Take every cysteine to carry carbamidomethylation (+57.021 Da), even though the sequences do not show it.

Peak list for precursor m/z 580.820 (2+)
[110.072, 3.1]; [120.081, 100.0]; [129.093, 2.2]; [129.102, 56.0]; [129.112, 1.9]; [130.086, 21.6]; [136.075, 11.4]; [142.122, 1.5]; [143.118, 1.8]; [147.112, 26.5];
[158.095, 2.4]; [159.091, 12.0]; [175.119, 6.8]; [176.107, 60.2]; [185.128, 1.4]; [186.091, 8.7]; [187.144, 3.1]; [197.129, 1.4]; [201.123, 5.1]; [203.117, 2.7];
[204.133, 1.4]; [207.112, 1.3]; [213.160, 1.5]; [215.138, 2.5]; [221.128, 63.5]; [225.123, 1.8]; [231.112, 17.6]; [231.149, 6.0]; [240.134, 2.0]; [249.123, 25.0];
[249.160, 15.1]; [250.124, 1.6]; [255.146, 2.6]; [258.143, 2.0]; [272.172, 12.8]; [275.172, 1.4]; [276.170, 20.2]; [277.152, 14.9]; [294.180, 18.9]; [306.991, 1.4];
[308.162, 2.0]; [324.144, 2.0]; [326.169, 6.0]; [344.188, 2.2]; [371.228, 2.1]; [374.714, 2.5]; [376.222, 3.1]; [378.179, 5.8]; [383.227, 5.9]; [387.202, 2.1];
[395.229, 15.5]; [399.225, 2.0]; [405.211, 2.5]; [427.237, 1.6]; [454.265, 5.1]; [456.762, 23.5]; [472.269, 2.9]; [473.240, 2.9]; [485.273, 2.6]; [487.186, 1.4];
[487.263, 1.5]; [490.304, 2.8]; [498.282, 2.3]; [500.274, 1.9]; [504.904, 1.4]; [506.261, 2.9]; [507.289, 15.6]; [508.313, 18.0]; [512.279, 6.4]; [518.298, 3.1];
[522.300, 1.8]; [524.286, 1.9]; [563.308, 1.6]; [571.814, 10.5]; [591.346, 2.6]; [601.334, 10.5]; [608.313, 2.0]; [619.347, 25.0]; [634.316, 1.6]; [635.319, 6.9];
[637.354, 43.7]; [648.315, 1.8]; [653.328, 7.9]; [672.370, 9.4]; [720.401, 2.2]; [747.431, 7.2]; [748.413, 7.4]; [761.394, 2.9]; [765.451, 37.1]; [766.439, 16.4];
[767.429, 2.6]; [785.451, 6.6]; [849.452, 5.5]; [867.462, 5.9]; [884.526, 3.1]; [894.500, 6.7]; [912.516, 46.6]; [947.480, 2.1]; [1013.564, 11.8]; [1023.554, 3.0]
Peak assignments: 147.112 -> y1, 294.180 -> y2, 395.229 -> y3, 508.313 -> y4, 637.354 -> y5, 765.451 -> y6, 383.227 -> y6(2+), 912.516 -> y7, 456.762 -> y7(2+), 1013.564 -> y8, 507.289 -> y8(2+), 249.123 -> b2, 524.286 -> b4, 653.328 -> b5, 867.462 -> b7, 129.102 -> y1-H2O, 130.086 -> y1-NH3, 276.170 -> y2-H2O, 277.152 -> y2-NH3, 490.304 -> y4-H2O, 619.347 -> y5-H2O, 747.431 -> y6-H2O, 374.714 -> y6-NH3(2+), 894.500 -> y7-H2O, 498.282 -> y8-H2O(2+), 231.112 -> b2-H2O, 378.179 -> b3-H2O, 635.319 -> b5-H2O, 849.452 -> b7-H2O, 221.128 -> a2, 571.814 -> precursor-H2O(2+), 187.144 -> int. LT-CO, 197.129 -> int. LT-H2O, 215.138 -> int. LT, 240.134 -> int. KE-H2O, 258.143 -> int. KE, 371.228 -> int. KEL, 387.202 -> int. FKE-H2O, 405.211 -> int. FKE, 506.261 -> int. TFKE, 518.298 -> int. FKEL, 120.081 -> imm F
Match: FTFKELTFK
Estimated confidence: very high, 99%
Modified residues: none
Chemical formula: C58H85N11O14
Backbone bonds with an ion: 8 of 8
From protein: Guanine nucleotide-binding protein G(z) subunit alpha (GNAZ, P19086)
Protein positions: 190-198
Protein's organism: Homo sapiens
Neutral mass: 1159.625 Da

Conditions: This sample is of Homo sapiens origin. Digested with trypsin. Acquired with HCD fragmentation.